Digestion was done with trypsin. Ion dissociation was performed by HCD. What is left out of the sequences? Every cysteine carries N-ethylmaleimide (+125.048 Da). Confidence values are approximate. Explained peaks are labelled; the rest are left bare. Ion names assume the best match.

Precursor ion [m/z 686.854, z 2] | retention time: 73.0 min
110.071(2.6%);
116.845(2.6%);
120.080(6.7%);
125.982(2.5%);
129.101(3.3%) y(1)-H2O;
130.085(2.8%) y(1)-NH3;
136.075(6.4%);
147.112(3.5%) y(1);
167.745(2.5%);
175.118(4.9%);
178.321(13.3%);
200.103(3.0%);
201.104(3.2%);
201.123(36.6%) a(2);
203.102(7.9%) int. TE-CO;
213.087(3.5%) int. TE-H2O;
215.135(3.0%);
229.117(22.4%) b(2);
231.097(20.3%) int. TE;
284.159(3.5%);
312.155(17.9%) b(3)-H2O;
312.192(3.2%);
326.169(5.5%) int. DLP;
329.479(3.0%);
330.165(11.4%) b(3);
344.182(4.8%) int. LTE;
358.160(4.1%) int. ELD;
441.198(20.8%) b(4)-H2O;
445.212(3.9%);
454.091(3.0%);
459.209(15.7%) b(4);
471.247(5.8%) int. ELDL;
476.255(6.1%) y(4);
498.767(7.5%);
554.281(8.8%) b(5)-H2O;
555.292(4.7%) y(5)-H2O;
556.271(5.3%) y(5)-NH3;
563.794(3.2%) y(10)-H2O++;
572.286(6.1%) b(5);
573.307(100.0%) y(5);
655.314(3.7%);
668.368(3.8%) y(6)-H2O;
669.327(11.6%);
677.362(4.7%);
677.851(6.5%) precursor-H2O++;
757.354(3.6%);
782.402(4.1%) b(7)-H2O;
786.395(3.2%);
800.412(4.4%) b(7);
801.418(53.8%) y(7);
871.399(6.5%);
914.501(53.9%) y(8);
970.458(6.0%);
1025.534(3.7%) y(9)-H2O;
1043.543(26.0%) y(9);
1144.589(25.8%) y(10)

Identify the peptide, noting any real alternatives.
DLTELDLPPTMK (99%)